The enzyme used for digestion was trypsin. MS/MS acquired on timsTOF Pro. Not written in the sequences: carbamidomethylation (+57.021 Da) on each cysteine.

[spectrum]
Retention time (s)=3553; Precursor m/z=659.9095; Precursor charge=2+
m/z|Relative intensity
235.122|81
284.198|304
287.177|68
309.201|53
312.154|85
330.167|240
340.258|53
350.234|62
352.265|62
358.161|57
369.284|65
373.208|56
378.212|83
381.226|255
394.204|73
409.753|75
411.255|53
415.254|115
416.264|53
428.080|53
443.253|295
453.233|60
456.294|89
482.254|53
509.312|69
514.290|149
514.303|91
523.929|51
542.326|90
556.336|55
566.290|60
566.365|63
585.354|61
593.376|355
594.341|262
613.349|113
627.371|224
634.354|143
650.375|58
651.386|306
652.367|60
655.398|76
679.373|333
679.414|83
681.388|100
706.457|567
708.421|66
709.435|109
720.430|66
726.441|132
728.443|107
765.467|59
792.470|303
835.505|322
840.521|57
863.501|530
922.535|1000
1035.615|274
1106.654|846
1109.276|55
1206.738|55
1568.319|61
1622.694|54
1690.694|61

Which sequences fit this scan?
IVAISEIIVHPK
P(correct): 99%

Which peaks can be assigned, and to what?
284.198 -> b3; 312.154 -> internal-ISE-H2O; 330.167 -> internal-ISE; 381.226 -> y3; 509.312 -> y9-H2O^2; 593.376 -> y5; 613.349 -> b6; 651.386 -> p-NH3^2; 706.457 -> y6; 708.421 -> b7-H2O; 726.441 -> b7; 835.505 -> y7; 922.535 -> y8; 1035.615 -> y9; 1106.654 -> y10